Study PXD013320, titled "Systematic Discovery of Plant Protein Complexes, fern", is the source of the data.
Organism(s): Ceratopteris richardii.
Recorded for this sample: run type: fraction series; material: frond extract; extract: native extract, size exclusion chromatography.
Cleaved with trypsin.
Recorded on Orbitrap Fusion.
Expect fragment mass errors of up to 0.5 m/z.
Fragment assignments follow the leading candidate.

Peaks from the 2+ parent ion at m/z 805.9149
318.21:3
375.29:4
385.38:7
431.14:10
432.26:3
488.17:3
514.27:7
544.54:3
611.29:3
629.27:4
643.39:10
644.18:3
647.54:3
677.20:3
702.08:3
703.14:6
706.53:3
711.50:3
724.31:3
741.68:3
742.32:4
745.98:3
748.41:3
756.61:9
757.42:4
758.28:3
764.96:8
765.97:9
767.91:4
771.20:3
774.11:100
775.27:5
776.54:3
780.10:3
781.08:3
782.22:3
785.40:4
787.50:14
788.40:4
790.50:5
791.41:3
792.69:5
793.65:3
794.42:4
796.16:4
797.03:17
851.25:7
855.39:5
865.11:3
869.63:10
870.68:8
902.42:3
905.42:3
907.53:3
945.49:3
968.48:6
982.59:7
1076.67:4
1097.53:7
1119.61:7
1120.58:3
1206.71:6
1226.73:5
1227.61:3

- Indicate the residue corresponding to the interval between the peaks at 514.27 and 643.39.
  The residue matching the gap of 129.12 is glutamate (E), residue mass 129.04.

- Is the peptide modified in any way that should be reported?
  Yes, the peptide carries acetylation on the N-terminus and oxidation on M1.

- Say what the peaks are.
  385.38,y3 +PIR
514.27,y4 +E
643.39,y5 +E
756.61,y6 +L
869.63,y7 +L
982.59,y8 +L
1119.61,y9 +H
1206.71,y10 +S
318.21,b2 +(+42.01)-M(+15.99)Q
629.27,b5 +SSH
742.32,b6 +L
855.39,b7 +L
968.48,b8 +L
1097.53,b9 +E
1226.73,b10 +E
611.29,b5-H2O
724.31,b6-H2O
797.03,precursor-H2O^2
757.42,y6 iso1
1120.58,y9 iso1
1227.61,b10 iso1

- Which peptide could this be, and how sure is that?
  (+42.01)-M(+15.99)QSSHLLLEEPIR (prob. 99%)